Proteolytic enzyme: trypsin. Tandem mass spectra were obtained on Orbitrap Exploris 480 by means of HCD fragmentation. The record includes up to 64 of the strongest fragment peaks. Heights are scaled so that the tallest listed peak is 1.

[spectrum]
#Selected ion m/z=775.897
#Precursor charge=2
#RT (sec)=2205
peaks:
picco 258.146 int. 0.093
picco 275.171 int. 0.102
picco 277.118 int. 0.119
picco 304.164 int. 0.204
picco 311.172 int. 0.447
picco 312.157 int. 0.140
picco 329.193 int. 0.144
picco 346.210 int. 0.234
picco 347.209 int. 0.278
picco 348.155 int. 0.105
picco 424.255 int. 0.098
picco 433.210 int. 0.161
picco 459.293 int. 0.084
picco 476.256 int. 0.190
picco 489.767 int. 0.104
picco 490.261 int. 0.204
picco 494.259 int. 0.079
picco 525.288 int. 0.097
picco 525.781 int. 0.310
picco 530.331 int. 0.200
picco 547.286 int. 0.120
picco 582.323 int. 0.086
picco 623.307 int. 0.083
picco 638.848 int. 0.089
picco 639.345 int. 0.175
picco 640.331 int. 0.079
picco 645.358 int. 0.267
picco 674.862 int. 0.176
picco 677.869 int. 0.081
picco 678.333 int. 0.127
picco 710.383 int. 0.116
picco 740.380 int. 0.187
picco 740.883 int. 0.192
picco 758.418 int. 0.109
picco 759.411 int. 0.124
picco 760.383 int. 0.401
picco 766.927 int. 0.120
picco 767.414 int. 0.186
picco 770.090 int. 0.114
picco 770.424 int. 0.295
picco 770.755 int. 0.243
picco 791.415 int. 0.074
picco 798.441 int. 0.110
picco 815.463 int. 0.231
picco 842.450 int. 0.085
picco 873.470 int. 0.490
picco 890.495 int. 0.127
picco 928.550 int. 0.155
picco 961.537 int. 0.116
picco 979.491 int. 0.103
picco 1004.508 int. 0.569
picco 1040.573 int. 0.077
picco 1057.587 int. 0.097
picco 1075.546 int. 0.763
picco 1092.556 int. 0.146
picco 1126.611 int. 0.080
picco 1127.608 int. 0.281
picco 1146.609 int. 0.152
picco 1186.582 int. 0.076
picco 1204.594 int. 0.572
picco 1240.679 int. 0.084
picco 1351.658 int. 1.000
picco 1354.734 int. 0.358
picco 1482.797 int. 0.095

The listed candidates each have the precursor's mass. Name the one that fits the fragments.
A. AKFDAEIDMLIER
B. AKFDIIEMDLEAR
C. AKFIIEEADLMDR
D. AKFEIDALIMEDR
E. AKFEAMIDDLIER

(E)
b and y ions matched: 6 for A, 4 for B, 4 for C, 6 for D and 15 for E.

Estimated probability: 0.99
Fragment ions: y2 at 304.164, y4 at 530.331, y5 at 645.358, y6 at 760.383, y7 at 873.470, y8 at 1004.508, y9 at 1075.546, y10 at 1204.594, y11 at 1351.658, y12++ at 740.380, b3 at 347.209, b4 at 476.256, b5 at 547.286, b6 at 678.333, b7 at 791.415, y10-H2O at 1186.582, b3-H2O at 329.193, internal-FE at 277.118, internal-FEA at 348.155, y12++ 13C at 740.883